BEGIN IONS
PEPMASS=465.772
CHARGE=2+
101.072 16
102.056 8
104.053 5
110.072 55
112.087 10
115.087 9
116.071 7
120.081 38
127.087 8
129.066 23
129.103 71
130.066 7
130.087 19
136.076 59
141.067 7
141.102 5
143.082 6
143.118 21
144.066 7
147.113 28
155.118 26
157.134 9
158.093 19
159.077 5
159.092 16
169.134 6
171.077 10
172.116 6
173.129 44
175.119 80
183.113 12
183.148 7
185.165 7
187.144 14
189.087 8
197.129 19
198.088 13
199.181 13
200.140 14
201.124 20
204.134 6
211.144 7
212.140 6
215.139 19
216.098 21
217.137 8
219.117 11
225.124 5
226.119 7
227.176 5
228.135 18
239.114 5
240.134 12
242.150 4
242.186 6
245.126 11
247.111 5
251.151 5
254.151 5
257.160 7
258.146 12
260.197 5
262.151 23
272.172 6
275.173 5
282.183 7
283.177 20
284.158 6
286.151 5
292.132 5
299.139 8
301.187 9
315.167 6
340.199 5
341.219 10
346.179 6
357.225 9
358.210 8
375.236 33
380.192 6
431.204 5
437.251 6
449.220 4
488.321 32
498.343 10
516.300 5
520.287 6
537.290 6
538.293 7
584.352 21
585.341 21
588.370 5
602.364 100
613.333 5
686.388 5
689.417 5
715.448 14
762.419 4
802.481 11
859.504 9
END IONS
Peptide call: AGSINLLSR
Conf.: high
Mods: none; Elemental formula: C39H71N13O13; Calculated mass: 929.5294 Da; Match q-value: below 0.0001; Taxon: Neurospora crassa; Observed mass: 929.529 Da; Residues whose order the peaks leave open: none
Peak labels:
a2: 101.072
R-NH3 immonium: 112.087
b2: 129.066
y1-NH3: 158.093
y1: 175.119
b3-H2O: 198.088
b3: 216.098
internal GSI-H2O: 240.134
y2-NH3: 245.126
internal GSI: 258.146
y2: 262.151
internal SIN: 315.167
internal INL: 341.219
y3-H2O: 357.225
y3-NH3: 358.210
y3: 375.236
y4: 488.321
y5-H2O: 584.352
y5-NH3: 585.341
y5: 602.364
y6: 715.448
y7: 802.481
y8: 859.504

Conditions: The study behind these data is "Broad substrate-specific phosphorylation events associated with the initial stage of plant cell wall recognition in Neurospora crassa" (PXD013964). Organism: Neurospora crassa. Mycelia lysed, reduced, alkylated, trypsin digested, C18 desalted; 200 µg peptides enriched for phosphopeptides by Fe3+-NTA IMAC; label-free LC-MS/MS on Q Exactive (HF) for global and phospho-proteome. Sample details: strain: FGSC 2489; genotype: wild type; medium: Vogel's salts, pre-grown on 2% sucrose; treatment: D-galacturonic acid + L-rhamnose; dose: 1 mM each; time: 2 minute. The peptides come from proteins digested with trypsin.